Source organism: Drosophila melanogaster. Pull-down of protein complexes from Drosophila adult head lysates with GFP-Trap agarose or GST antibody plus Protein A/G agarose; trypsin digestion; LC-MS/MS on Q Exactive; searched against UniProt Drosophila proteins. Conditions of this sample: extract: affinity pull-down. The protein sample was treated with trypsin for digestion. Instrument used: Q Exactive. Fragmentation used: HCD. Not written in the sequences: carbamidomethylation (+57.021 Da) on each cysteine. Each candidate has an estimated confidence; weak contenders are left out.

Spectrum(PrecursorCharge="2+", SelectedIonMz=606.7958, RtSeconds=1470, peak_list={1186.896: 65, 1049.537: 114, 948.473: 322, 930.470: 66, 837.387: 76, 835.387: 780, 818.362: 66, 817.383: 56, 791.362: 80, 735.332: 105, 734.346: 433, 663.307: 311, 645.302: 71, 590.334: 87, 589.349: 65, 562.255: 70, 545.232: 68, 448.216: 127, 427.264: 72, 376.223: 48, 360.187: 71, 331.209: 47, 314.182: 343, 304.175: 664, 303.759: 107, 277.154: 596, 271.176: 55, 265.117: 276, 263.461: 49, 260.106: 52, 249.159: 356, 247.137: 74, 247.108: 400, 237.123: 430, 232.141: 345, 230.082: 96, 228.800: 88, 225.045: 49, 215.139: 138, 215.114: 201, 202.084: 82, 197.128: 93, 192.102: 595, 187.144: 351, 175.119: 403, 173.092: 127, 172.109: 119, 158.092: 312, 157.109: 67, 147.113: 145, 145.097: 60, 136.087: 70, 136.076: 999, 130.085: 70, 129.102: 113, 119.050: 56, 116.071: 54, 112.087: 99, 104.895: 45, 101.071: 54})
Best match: YTITATNSEGR, 99%
Formula: C50H81N15O20; Calculated mass: 1211.5782 Da; Error: -1.0 ppm; Explained intensity: 61%; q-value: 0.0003; Protein: Protein Obscurin (Obsc, A8DYP0); Position in protein: 2089-2099; Protein's organism: Drosophila melanogaster; Measured neutral mass: 1211.577 Da; Order not shown by the fragments: S8-E9
Assigned peaks: [(112.087, "imm. R-NH3"), (136.076, "imm. Y"), (145.097, "int(TA-CO)"), (157.109, "y1-H2O"), (158.092, "y1-NH3"), (173.092, "int(TA)"), (175.119, "y1"), (187.144, "int(TI-CO)"), (197.128, "int(TI-H2O)"), (202.084, "int(NS)"), (215.114, "y2-NH3"), (215.139, "int(TI)"), (232.141, "y2"), (237.123, "a2"), (247.108, "b2-H2O"), (265.117, "b2"), (360.187, "b3-H2O"), (448.216, "y4"), (545.232, "y5-NH3"), (562.255, "y5"), (645.302, "y6-H2O"), (663.307, "y6"), (734.346, "y7"), (817.383, "y8-H2O"), (818.362, "y8-NH3"), (835.387, "y8"), (930.470, "y9-H2O"), (948.473, "y9"), (1049.537, "y10")]